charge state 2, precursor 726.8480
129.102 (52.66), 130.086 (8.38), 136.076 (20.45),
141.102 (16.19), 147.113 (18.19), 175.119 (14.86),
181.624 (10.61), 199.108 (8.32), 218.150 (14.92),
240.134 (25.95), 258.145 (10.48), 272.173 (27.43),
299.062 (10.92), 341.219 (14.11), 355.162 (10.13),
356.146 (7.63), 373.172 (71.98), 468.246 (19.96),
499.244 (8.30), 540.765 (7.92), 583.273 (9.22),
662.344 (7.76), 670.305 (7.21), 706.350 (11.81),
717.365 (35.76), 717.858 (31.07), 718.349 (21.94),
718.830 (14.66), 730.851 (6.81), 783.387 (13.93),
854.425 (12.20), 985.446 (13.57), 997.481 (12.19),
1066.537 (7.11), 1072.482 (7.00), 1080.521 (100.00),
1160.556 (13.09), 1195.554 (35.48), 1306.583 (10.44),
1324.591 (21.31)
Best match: KEDPEASIDSYAK
Confidence in the match: very high, 99%
Modifications: none
Mass error: +2.4 ppm
Bonds covered: 10 of 12
Taxon: Cricetulus griseus
Precursor neutral mass: 1451.681 Da
Stretches of unproven order: P4-E5, S7-I8
Identified fragments:
147.113: y1 +K
218.150: y2 +A
468.246: y4 +SY
583.273: y5 +D
783.387: y7 +SI
854.425: y8 +A
1080.521: y10 +PE
540.765: y10++
1195.554: y11 +D
1324.591: y12 +E
258.145: b2 +KE
373.172: b3 +D
670.305: b6 +PEA
985.446: b9 +SID
1072.482: b10 +S
1306.583: b12 +YA
129.102: y1-H2O
130.086: y1-NH3
240.134: b2-H2O
355.162: b3-H2O
356.146: b3-NH3
136.076: immonium Y

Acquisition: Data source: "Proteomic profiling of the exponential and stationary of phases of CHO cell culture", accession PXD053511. Taxon: Cricetulus griseus. Conditions of this sample: strain: CHO-K1GS (non-antibody producing); material: cell pellet; medium: CD FortiCHO with 4 mM L-glutamine; treatment: cycloheximide before harvest; dose: 100 µg/ml for 5 min; time: 96 h (exponential phase). Protease used: trypsin. The instrument in this experiment was Orbitrap Eclipse; ions were fragmented by HCD.